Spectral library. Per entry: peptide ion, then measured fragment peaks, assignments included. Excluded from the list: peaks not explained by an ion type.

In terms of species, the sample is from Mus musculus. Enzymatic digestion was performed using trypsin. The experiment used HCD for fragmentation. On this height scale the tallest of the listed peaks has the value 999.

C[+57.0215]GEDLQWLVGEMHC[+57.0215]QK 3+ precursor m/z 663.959
pico 159.092 intens. 999 (W immonium)
pico 988.433 intens. 730 (y8)
pico 133.043 intens. 317 (a1)
pico 435.202 intens. 235 (y3)
pico 572.260 intens. 233 (y4)
pico 462.129 intens. 231 (b4)
pico 218.059 intens. 206 (b2)
pico 101.071 intens. 182 (Q immonium)
pico 347.102 intens. 179 (b3)
pico 147.113 intens. 173 (y1)
pico 129.102 intens. 166 (y1-H2O)
pico 445.186 intens. 149 (y7 2+)
pico 1287.594 intens. 140 (y10)
pico 494.720 intens. 128 (y8 2+)
pico 102.055 intens. 126 (E immonium)
pico 575.212 intens. 121 (b5)
pico 871.346 intens. 110 (b7-H2O)
pico 110.071 intens. 106 (H immonium)
pico 872.330 intens. 102 (b7-NH3)
pico 699.824 intens. 101 (y11-NH3 2+)
pico 832.343 intens. 96 (y6)
pico 685.258 intens. 90 (b6-H2O)
pico 190.064 intens. 88 (a2)
pico 302.098 intens. 86 (int(GED))
pico 547.217 intens. 85 (a5)
pico 130.086 intens. 80 (y1-NH3)
pico 357.177 intens. 78 (int(DLQ))
Conf.: very high, 99%

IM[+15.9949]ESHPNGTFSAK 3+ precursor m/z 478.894
pico 821.419 intens. 999 (y8)
pico 110.072 intens. 548 (H immonium)
pico 147.113 intens. 488 (y1)
pico 129.103 intens. 477 (y1-H2O)
pico 661.299 intens. 366 (y12 2+)
pico 629.300 intens. 330 (y12-CH4SO 2+)
pico 130.087 intens. 328 (y1-NH3)
pico 724.366 intens. 294 (y7)
pico 120.081 intens. 263 (F immonium)
pico 218.151 intens. 204 (y2)
pico 411.213 intens. 202 (y8 2+)
pico 305.183 intens. 175 (y3)
pico 225.099 intens. 157 (int(SH))
pico 610.323 intens. 153 (y6)
pico 523.259 intens. 146 (y10 2+)
pico 336.132 intens. 133 (int(ESH-H2O))
pico 452.252 intens. 121 (y4)
pico 501.178 intens. 121 (int(M[+15.9949]ESH))
pico 578.775 intens. 115 (y11-H2O 2+)
pico 277.087 intens. 115 (int(M[+15.9949]E))
pico 261.128 intens. 96 (b2)
pico 587.780 intens. 94 (y11 2+)
pico 197.104 intens. 91 (int(SH-CO))
pico 1045.511 intens. 85 (y10)
pico 457.565 intens. 84 (parent-CH4SO 3+)
pico 354.143 intens. 77 (int(ESH))
pico 197.130 intens. 76 (b2-CH4SO)
pico 402.699 intens. 71 (y8-NH3 2+)
pico 803.407 intens. 70 (y8-H2O)
pico 200.140 intens. 69 (y2-H2O)
pico 550.266 intens. 62 (b5-CH4SO)
Conf.: very high, 99%

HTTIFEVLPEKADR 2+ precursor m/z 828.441
pico 110.071 intens. 999 (H immonium)
pico 239.114 intens. 795 (b2)
pico 1203.636 intens. 474 (y10)
pico 1417.768 intens. 464 (y12)
pico 819.937 intens. 405 (parent-H2O 2+ M+1)
pico 715.375 intens. 385 (y6)
pico 729.356 intens. 372 (b6)
pico 175.119 intens. 361 (y1)
pico 819.436 intens. 306 (parent-H2O 2+)
pico 1056.567 intens. 240 (y9)
pico 435.235 intens. 225 (b4-H2O)
pico 810.421 intens. 203 (b7-H2O)
pico 927.525 intens. 199 (y8)
pico 453.245 intens. 174 (b4)
pico 711.346 intens. 173 (b6-H2O)
pico 221.103 intens. 170 (b2-H2O)
pico 489.278 intens. 168 (y4)
pico 322.151 intens. 167 (b3-H2O)
pico 1518.816 intens. 157 (y13)
pico 1316.720 intens. 153 (y11)
pico 340.161 intens. 151 (b3)
pico 211.119 intens. 131 (a2)
pico 600.313 intens. 118 (b5)
pico 425.251 intens. 90 (a4)
pico 941.509 intens. 67 (b8)
pico 572.318 intens. 64 (a5)
pico 582.304 intens. 63 (b5-H2O)
pico 1399.757 intens. 61 (y12-H2O)
pico 701.359 intens. 55 (a6)
Conf.: very high, 99%